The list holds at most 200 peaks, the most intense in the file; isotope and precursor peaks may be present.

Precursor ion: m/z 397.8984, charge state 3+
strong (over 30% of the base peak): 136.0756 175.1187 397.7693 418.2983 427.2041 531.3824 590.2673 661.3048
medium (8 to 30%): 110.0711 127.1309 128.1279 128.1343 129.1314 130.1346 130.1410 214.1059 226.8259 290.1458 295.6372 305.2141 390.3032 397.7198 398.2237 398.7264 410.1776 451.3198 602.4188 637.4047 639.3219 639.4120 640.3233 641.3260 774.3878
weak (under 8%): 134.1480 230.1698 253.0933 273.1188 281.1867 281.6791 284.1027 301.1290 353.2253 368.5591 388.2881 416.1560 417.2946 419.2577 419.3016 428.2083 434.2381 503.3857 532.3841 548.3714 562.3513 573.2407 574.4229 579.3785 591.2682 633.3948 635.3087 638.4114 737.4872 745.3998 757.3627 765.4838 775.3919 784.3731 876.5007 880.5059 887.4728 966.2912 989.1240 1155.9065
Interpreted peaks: 175.1187 y1 +R; 290.1458 y2 +D; 427.2041 y3 +H; 214.1059 y3²⁺; 590.2673 y4 +Y; 295.6372 y4²⁺; 661.3048 y5 +A; 774.3878 y6 +L; 418.2983 b1 +(+304.21)-L; 531.3824 b2 +L; 602.4188 b3 +A; 765.4838 b4 +Y; 273.1188 y2-NH3; 410.1776 y3-NH3; 573.2407 y4-NH3; 757.3627 y6-NH3; 390.3032 a1; 503.3857 a2; 574.4229 a3; 737.4872 a4; 253.0933 int. HD; 301.1290 int. YH; 416.1560 int. YHD; 110.0711 imm(H); 136.0756 imm(Y); 305.2141 intact tag; 127.1309 tag reporter; 128.1279 tag reporter; 128.1343 tag reporter; 129.1314 tag reporter; 130.1346 tag reporter; 130.1410 tag reporter; 134.1480 tag reporter; 419.3016 b1+i; 428.2083 y3+i; 532.3841 b2+i; 591.2682 y4+i; 775.3919 y6+i
Ranked matches:
1) (+304.21)-LLAYHDR	99%
Theoretical neutral mass: 1190.6732 Da
Mass error: +0.1 ppm
Intensity explained: 74%
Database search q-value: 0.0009
Precursor neutral mass: 1190.673 Da
Residues whose order the peaks leave open: none

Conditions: Proteolysis was carried out with trypsin. The instrument was Orbitrap Fusion Lumos.